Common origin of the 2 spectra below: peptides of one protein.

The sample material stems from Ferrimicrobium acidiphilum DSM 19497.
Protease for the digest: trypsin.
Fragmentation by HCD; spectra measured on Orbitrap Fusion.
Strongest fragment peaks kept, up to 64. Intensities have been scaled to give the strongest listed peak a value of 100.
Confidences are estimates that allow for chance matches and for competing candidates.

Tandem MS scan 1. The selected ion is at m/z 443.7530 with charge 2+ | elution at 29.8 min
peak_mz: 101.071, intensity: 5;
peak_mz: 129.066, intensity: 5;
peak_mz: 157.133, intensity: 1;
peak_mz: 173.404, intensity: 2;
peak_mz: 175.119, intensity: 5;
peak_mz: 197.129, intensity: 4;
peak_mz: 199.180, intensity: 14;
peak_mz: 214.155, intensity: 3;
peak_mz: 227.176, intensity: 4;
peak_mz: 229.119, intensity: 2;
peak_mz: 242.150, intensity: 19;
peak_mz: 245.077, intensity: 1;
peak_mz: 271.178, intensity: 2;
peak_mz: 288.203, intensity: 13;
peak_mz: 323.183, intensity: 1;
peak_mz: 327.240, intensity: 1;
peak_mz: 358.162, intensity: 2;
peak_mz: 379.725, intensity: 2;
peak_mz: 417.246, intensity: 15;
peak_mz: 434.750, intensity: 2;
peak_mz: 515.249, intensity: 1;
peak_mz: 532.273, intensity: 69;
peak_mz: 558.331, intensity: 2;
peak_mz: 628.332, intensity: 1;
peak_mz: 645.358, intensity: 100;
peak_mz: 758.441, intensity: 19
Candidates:
1) GAIIDELR: 99%
Annotated peaks: 175.119 = y(1) | 288.203 = y(2) | 417.246 = y(3) | 532.273 = y(4) | 645.358 = y(5) | 323.183 = y(5)++ | 758.441 = y(6) | 379.725 = y(6)++ | 129.066 = b(2) | 242.150 = b(3) | 271.178 = y(2)-NH3 | 515.249 = y(4)-NH3 | 628.332 = y(5)-NH3 | 101.071 = a(2) | 214.155 = a(3) | 434.750 = prec-H2O++ | 199.180 = internal-II-CO | 227.176 = internal-II | 229.119 = internal-ID | 245.077 = internal-DE | 358.162 = internal-IDE

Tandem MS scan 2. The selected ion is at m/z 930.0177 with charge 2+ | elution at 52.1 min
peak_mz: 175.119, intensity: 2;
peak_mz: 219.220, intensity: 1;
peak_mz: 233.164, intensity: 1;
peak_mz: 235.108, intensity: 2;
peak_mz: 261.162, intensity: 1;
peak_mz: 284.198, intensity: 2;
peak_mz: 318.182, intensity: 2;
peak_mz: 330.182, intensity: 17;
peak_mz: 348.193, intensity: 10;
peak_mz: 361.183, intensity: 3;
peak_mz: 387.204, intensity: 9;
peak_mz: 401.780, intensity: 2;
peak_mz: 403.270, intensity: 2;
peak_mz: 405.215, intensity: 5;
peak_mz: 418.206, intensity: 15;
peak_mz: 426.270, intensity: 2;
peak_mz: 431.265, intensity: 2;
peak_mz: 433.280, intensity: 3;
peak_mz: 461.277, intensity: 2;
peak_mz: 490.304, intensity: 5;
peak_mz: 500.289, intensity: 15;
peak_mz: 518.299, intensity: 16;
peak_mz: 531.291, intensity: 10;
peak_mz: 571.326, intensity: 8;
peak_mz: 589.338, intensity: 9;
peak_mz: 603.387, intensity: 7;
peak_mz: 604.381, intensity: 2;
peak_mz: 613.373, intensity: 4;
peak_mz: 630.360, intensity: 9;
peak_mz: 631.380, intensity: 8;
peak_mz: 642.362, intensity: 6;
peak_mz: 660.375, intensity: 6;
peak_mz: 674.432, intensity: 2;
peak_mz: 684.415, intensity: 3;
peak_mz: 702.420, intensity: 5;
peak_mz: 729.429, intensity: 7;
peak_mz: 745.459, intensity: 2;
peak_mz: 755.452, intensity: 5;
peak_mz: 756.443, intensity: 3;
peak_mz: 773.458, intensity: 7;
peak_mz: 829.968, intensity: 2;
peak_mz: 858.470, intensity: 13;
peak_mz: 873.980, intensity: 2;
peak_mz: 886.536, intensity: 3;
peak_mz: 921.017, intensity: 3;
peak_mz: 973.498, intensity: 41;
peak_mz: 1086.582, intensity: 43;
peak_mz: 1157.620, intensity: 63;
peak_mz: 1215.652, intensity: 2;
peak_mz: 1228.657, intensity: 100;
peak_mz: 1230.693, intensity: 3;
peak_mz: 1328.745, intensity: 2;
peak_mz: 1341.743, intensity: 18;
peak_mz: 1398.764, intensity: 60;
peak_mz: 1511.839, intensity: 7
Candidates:
1) ISFLGIAALDEVVLGGER: 99%
Annotated peaks: 175.119 = y(1) | 361.183 = y(3) | 418.206 = y(4) | 531.291 = y(5) | 630.360 = y(6) | 729.429 = y(7) | 858.470 = y(8) | 973.498 = y(9) | 1086.582 = y(10) | 1157.620 = y(11) | 1228.657 = y(12) | 1341.743 = y(13) | 1398.764 = y(14) | 1511.839 = y(15) | 829.968 = y(16)++ | 348.193 = b(3) | 461.277 = b(4) | 518.299 = b(5) | 631.380 = b(6) | 702.420 = b(7) | 773.458 = b(8) | 886.536 = b(9) | 1328.745 = b(13) | 330.182 = b(3)-H2O | 500.289 = b(5)-H2O | 613.373 = b(6)-H2O | 684.415 = b(7)-H2O | 755.452 = b(8)-H2O | 433.280 = a(4) | 490.304 = a(5) | 603.387 = a(6) | 745.459 = a(8) | 921.017 = prec-H2O++ | 233.164 = internal-FL-CO | 235.108 = internal-SF | 261.162 = internal-FL | 284.198 = internal-LGI | 318.182 = internal-FLG | 405.215 = internal-SFLG | 431.265 = internal-FLGI

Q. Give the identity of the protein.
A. RNA polymerase sigma-D factor (sigD, A0A0D8FVY2).

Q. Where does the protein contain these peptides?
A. GAIIDELR (87-94), ISFLGIAALDEVVLGGER (148-165).

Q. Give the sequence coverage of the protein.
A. The coverage comes to 26 of 253 residues, or 10%.